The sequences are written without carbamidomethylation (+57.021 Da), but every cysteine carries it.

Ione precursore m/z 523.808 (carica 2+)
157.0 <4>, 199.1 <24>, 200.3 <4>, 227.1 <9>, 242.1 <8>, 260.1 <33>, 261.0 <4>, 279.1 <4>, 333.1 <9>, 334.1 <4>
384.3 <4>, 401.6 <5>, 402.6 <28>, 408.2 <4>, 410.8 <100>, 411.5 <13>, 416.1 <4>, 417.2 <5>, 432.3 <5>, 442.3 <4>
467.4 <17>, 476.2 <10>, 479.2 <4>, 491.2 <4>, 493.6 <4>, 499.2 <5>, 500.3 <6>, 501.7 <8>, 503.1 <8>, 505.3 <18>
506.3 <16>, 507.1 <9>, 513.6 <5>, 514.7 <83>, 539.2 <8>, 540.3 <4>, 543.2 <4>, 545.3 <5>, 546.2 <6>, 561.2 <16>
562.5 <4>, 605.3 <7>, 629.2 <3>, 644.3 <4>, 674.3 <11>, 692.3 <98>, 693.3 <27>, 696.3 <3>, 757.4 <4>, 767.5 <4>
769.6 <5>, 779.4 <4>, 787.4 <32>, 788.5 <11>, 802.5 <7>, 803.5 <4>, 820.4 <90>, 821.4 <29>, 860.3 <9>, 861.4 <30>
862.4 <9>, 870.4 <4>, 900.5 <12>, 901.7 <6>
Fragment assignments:
mz,ion
260.1,y2
476.2,y4
605.3,y5
692.3,y6
820.4,y7
410.8,y7^2+
467.4,y8^2+
227.1,b2
442.3,b4
787.4,b7
900.5,b8
242.1,y2-18
674.3,y6-18
802.5,y7-18
199.1,a2
514.7,precursor-18^2+
693.3,y6 isotope
788.5,b7 isotope
821.4,y7 isotope
901.7,b8 isotope
Best candidate: LIKSESEIK (very strong)
PTMs: none | Formula: C46H83N11O16 | Intensity explained: 66% | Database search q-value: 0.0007 | Protein match: Xaa-Pro aminopeptidase (HNR31_000184, A0A7V9Z3L7) | Neutral mass: 1045.601 Da

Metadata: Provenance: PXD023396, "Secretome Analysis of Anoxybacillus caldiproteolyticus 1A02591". Organism(s): Thermaerobacillus caldiproteolyticus. Experimental condition: strain: 1A02591; material: culture supernatant (secretome); medium: casein medium (0.3% casein, 0.2% yeast extract, artificial seawater, pH 7.5); time: 12 h growth at 55°C; extract: TCA/acetone precipitated proteins, trypsin digest; genome: JAEILW000000000. For digestion, trypsin was used. Measured on LTQ Orbitrap Elite (CID). Fragments were measured at unit resolution, so match them within 0.5 m/z.